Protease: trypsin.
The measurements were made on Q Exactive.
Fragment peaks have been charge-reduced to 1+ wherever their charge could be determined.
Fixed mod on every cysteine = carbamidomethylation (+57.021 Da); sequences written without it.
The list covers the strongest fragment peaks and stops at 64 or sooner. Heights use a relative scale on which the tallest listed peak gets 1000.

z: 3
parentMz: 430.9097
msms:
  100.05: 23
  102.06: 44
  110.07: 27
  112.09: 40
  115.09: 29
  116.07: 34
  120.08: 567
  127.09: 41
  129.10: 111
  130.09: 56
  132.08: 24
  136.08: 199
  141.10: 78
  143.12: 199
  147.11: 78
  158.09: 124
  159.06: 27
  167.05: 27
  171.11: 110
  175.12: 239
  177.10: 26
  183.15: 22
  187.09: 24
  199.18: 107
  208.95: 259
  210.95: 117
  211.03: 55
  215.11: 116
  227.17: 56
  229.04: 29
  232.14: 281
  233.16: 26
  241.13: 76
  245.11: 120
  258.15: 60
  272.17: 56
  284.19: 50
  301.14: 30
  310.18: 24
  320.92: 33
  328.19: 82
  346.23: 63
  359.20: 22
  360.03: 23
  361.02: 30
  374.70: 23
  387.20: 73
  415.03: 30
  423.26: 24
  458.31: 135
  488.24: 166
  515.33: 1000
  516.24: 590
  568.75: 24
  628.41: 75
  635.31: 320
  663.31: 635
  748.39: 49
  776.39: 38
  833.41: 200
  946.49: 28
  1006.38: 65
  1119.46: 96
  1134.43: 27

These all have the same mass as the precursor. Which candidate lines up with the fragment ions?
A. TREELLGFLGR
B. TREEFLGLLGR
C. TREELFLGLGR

Selected: B, TREEFLGLLGR. The matched b and y ions number 6 for A, 12 for B and 8 for C.

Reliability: 0.99
Fragment annotation:
m/z 175.12: y1
m/z 232.14: y2
m/z 458.31: y4
m/z 515.33: y5
m/z 628.41: y6
m/z 258.15: b2
m/z 387.20: b3
m/z 516.24: b4
m/z 663.31: b5
m/z 776.39: b6
m/z 833.41: b7
m/z 946.49: b8
m/z 158.09: y1-17
m/z 215.11: y2-17
m/z 328.19: y3-17
m/z 241.13: b2-17
m/z 359.20: a3
m/z 488.24: a4
m/z 635.31: a5
m/z 748.39: a6
m/z 143.12: LG-28 internal
m/z 171.11: LG internal
m/z 199.18: LL-28 internal
m/z 227.17: LL internal
m/z 284.19: LGL internal
m/z 102.06: E immonium
m/z 112.09: R-17 immonium
m/z 120.08: F immonium